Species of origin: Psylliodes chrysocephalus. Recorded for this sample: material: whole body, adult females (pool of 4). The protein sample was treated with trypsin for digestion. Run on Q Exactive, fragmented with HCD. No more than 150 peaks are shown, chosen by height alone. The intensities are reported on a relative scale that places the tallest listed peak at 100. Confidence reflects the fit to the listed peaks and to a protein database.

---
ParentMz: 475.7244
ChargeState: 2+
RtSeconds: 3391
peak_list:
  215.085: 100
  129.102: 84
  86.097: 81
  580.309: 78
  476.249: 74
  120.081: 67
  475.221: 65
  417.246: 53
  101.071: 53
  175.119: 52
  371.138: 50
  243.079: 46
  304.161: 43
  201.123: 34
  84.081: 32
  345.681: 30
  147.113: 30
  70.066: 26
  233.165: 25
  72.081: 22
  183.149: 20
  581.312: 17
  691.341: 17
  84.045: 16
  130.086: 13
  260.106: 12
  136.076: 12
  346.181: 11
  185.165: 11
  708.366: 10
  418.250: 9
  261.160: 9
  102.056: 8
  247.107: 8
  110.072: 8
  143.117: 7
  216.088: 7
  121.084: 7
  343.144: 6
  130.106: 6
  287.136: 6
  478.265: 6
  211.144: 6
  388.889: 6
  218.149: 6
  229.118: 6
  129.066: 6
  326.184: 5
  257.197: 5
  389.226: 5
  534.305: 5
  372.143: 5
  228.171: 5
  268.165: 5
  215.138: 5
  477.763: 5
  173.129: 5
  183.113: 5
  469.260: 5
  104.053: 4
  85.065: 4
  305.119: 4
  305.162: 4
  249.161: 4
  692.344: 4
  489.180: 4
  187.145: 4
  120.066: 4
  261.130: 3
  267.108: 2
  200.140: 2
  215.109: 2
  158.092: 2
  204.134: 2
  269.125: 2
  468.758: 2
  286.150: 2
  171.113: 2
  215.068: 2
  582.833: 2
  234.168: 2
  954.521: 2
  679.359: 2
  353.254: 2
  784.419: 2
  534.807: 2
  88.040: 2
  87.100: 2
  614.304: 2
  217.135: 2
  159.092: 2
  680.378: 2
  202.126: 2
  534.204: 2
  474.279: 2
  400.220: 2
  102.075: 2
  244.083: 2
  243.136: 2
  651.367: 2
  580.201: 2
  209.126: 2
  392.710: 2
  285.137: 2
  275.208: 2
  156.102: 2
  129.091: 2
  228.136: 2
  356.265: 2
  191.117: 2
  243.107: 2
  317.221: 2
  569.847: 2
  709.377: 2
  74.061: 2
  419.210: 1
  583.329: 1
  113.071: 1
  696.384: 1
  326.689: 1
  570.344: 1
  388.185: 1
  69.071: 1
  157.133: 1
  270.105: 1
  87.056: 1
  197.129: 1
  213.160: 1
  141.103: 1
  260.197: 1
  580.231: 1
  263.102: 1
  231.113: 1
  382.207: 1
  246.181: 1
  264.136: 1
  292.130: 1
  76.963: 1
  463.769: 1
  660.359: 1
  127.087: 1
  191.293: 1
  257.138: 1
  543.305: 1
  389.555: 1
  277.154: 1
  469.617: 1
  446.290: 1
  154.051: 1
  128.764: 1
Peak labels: 175.119 [y1]; 304.161 [y2]; 417.246 [y3]; 580.309 [y4]; 708.366 [y5]; 243.079 [b2]; 371.138 [b3]; 534.204 [b4]; 158.092 [y1-NH3]; 286.150 [y2-H2O]; 287.136 [y2-NH3]; 400.220 [y3-NH3]; 691.341 [y5-NH3]; 345.681 [y5-H2O++]; 215.085 [a2]; 343.144 [a3]; 200.140 [int VQ-CO]; 215.138 [int LE-CO]; 228.136 [int VQ]; 243.136 [int LE]; 249.161 [int YL-CO]; 264.136 [int QY-CO]; 277.154 [int YL]; 292.130 [int QY]; 72.081 [imm(V)]; 84.045 [imm(E-H2O)]; 86.097 [imm(L/I)]; 101.071 [imm(Q)]; 102.056 [imm(E)]; 136.076 [imm(Y)]; 87.100 [imm(L/I) iso1]; 102.075 [imm(Q) iso1]; 216.088 [a2 iso1]; 244.083 [b2 iso1]; 305.162 [y2 iso1]; 346.181 [y5-H2O++ iso1]; 372.143 [b3 iso1]; 418.250 [y3 iso1]; 581.312 [y4 iso1]; 692.344 [y5-NH3 iso1]
Candidate peptides:
#1 C(pyrocam)VQYLER: likely
Precursor neutral mass: 949.434 Da